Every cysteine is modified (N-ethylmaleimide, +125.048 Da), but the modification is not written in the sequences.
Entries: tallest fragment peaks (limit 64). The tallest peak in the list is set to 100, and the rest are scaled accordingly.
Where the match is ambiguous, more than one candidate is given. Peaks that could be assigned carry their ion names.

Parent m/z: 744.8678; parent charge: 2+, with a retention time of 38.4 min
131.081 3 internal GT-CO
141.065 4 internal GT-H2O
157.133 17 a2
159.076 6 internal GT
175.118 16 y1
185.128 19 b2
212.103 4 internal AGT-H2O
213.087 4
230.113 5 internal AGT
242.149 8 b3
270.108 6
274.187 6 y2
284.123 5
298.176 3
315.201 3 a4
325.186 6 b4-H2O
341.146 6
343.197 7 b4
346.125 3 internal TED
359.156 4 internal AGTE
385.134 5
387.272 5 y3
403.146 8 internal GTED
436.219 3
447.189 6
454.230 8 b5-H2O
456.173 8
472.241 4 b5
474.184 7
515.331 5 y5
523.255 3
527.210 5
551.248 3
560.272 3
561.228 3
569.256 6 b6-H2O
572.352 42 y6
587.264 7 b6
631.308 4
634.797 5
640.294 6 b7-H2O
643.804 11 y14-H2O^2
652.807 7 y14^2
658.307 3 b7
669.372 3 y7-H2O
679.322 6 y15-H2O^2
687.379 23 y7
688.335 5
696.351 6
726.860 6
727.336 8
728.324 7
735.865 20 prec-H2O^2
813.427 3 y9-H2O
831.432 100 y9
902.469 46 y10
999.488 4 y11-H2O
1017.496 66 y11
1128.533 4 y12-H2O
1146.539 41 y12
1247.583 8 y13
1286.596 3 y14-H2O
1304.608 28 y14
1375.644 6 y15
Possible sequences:
* LAGTEDASGDGGALVR (confidence 99%)
PTMs: none
Elemental formula: C60H101N19O25
Theoretical neutral mass: 1487.7216 Da
Error: -0.4 ppm
Backbone bonds with an ion: 13 of 15
Observed mass: 1487.721 Da

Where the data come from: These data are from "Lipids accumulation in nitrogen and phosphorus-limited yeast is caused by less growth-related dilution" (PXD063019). The study's record names Yarrowia lipolytica and Rhodotorula toruloides. Sample details: strain: IFO0880; material: cells; method: label-free data-dependent acquisition, Orbitrap Fusion Lumos. enzyme=trypsin. Note that fragmentation was by HCD.